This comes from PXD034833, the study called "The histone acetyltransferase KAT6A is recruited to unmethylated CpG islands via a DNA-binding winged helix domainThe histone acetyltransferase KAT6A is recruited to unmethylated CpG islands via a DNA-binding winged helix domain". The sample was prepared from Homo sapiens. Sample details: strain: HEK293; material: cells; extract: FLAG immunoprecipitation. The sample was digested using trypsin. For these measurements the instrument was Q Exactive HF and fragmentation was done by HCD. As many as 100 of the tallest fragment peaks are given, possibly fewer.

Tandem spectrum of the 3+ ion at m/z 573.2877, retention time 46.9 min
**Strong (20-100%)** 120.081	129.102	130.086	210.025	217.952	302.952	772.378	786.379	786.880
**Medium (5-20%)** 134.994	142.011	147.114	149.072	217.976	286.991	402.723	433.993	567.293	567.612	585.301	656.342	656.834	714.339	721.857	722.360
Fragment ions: y1-H2O 129.10, y1-NH3 130.09, y1 147.11, y6++ 402.72, y9++ 567.29, prec-NH3+++ 567.61, b5 585.30, b11++ 656.34, b6 714.34, b12++ 721.86, b12++ 13C 722.36, y13-H2O++ 772.38, b13++ 786.38, b13++ 13C 786.88
Candidate peptides:
  RLDAEEAEIRQMEK (confidence 90%)
Elemental formula: C70H120N22O26S; Precursor error: -3.0 ppm; Share of listed intensity explained: 50%; Taxon: Homo sapiens; Precursor neutral mass: 1716.841 Da; Residues whose order the peaks leave open: R1-E5, A7-E8, I9-Q11